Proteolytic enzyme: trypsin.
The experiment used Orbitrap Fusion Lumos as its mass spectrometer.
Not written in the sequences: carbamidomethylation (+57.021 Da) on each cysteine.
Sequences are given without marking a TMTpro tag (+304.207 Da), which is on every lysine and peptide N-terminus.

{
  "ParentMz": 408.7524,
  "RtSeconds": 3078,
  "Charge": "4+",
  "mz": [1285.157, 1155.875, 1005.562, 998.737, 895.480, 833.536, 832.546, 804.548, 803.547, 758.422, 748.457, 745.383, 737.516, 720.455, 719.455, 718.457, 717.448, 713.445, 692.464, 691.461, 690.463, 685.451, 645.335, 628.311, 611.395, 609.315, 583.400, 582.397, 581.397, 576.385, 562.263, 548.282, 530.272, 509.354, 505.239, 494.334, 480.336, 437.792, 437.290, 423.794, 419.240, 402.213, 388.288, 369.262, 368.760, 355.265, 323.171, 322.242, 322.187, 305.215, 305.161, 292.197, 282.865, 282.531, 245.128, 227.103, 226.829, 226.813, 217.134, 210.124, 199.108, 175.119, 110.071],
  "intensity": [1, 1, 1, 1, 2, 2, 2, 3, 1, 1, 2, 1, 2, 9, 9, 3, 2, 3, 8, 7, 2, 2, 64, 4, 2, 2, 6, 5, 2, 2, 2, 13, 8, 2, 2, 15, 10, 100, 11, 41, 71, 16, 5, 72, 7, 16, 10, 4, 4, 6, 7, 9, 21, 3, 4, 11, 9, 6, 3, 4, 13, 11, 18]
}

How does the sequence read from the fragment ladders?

Precursor at m/z 408.7524 and 4+, hence neutral mass 1630.980 Da.

y series from the C-terminal end, starting value H2O + H+ (19.018):
y1 175.119: +156.101 = R
y2 322.187: +147.068 = F
y3 419.240: +97.053 = P
y4 548.282: +129.042 = E
y5 645.335: +97.053 = P
y6 758.422: +113.087 = L/I
y7 895.480: +137.058 = H
What is left from the last y ion to MH+: 736.51 = K(+304.21) with the terminal +304.21

The matching peptide is KHLPEPFR; 1630.980 Da is its calculated mass. Telling L from I takes more than these masses.

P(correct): 0.99
Assigned peaks: 110.071 [immonium H], 175.119 [y1], 199.108 [int. PE-CO], 210.124 [y3 2+], 217.134 [int. PF-CO], 227.103 [int. PE], 245.128 [int. PF], 292.197 [b2 3+], 305.161 [y2-NH3], 305.215 [whole tag], 322.187 [y2], 323.171 [y5 2+], 369.262 [b1 2+], 402.213 [y3-NH3], 419.240 [y3], 437.792 [b2 2+], 494.334 [b3 2+], 530.272 [y4-H2O], 548.282 [y4], 628.311 [y5-NH3], 645.335 [y5], 737.516 [b1], 758.422 [y6], 895.480 [y7]